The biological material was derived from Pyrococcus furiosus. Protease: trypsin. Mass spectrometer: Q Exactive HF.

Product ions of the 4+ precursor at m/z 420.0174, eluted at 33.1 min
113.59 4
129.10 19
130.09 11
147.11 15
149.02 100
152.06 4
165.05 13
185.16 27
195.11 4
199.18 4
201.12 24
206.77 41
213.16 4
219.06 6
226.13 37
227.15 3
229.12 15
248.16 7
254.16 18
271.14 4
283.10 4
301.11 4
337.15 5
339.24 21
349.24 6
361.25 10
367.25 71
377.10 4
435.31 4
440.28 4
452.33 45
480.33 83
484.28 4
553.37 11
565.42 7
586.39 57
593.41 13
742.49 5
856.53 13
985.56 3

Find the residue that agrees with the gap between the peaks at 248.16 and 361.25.
The observed gap, 113.09, agrees with the residue mass of leucine or isoleucine (L/I), 113.08.

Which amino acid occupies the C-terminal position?
K, lysine.

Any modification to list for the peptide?
Modifications to report: none.

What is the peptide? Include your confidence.
  RPLIIVENGVPKLTK, 0.99

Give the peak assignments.
147.11 y(1) +K, 248.16 y(2) +T, 361.25 y(3) +L, 586.39 y(5) +PK, 742.49 y(7) +GV, 856.53 y(8) +N, 985.56 y(9) +E, 254.16 b(2) +RP, 367.25 b(3) +L, 480.33 b(4) +I, 593.41 b(5) +I, 129.10 y(1)-H2O, 130.09 y(1)-NH3, 484.28 y(9)-H2O++, 349.24 b(3)-H2O, 339.24 a(3), 452.33 a(4), 565.42 a(5), 185.16 int. IV-CO, 201.12 int. VE-CO, 213.16 int. IV, 229.12 int. VE, 271.14 int. NGV, 283.10 int. ENG-H2O, 301.11 int. ENG, 440.28 int. PKLT

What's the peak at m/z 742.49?
Peak at m/z 742.49, assigned y(7): the last 7 residues (GVPKLTK), charge 1+.